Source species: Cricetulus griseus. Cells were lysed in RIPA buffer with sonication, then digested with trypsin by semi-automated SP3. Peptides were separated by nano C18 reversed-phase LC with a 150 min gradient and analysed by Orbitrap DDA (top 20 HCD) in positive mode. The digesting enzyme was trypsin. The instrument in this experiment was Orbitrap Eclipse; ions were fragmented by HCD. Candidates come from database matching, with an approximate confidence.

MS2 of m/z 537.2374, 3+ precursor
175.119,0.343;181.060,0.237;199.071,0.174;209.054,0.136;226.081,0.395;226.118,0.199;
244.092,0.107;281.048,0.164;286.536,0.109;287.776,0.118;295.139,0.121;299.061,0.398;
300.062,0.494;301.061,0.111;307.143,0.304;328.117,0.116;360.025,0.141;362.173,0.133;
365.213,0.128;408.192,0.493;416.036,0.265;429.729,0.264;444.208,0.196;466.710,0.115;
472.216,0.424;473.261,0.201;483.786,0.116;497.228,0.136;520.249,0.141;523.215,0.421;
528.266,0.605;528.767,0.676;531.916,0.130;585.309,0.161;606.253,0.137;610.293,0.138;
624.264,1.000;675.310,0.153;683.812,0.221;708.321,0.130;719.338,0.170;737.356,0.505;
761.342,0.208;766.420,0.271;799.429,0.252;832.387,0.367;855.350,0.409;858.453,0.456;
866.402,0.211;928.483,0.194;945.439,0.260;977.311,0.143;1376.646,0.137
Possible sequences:
1. ENEENKELTDTC[Carbamidomethyl]K (near certain, 99%)
Error: -2.1 ppm
Cleavages seen: 7 of 12
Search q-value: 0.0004
Neutral mass: 1608.690 Da
Matched peaks: y2 = 307.143, y3 = 408.192, y4 = 523.215, y5 = 624.264, y6 = 737.356, y7 = 866.402, y11(2+) = 683.812, b2 = 244.092, y5-18 = 606.253, y6-18 = 719.338, y10-18(2+) = 610.293, y11-17(2+) = 675.310, b2-18 = 226.081, b7-18 = 855.350